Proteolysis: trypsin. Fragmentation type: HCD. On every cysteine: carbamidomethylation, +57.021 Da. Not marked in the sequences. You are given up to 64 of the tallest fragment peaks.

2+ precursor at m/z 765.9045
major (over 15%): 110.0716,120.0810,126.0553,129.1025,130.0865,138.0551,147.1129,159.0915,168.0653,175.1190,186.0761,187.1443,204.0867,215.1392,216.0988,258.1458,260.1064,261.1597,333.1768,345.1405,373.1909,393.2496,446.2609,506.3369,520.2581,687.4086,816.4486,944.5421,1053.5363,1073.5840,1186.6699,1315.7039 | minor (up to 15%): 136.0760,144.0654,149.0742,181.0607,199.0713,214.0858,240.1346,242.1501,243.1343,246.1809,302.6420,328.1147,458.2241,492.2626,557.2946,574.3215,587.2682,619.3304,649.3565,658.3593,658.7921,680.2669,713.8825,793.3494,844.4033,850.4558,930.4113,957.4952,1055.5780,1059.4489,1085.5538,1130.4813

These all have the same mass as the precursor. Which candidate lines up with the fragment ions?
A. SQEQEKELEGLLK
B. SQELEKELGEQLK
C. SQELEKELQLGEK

It's C: SQELEKELQLGEK.

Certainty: very high
Peaks accounted for: 147.11 y1 +K, 333.18 y3 +GE, 446.26 y4 +L, 574.32 y5 +Q, 687.41 y6 +L, 816.45 y7 +E, 944.54 y8 +K, 1073.58 y9 +E, 1186.67 y10 +L, 1315.70 y11 +E, 658.36 y11^2, 216.10 b2 +SQ, 345.14 b3 +E, 458.22 b4 +L, 587.27 b5 +E, 844.40 b7 +KE, 957.50 b8 +L, 1085.55 b9 +Q, 129.10 y1-18, 130.09 y1-17, 258.15 y2-18, 557.29 y5-17, 1055.58 y9-18, 649.36 y11-18^2, 713.88 y12-17^2, 199.07 b2-17, 328.11 b3-17, 619.33 b11-18^2, 242.15 LQ internal, 243.13 EL internal
Probable co-eluting peptide: TIWAEHLSEECR/2 at m/z 765.85, with 175.12 y1, 215.14 b2, 680.27 y5, 793.35 y6, 930.41 y7, 1059.45 y8